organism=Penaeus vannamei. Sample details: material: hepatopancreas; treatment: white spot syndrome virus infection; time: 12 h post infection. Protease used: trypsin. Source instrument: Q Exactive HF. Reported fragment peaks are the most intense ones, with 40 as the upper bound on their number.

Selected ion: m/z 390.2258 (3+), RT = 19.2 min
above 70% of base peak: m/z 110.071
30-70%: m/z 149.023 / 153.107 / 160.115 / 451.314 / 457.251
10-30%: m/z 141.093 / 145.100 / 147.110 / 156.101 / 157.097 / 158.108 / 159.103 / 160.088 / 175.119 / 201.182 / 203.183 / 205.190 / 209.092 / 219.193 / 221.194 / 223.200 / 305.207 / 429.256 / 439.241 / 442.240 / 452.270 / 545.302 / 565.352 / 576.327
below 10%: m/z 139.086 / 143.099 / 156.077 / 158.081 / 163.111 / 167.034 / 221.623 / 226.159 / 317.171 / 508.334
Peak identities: 451.314 y1 +K(+304.21) | 226.159 y1++ | 508.334 y2 +G | 565.352 y3 +G | 457.251 b5 | 439.241 b5-H2O | 305.207 tag ion
Likeliest peptide: RVGGSFGGK(+304.21) (prob. 95%)
Modifications: an iTRAQ 8-plex tag on K9; Elemental formula: C44[13C]7H85N16[15N]O14; Matched intensity: 18%; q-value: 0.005; Organism: Penaeus vannamei; Precursor neutral mass: 1167.656 Da; Residues whose order the peaks leave open: R1-S5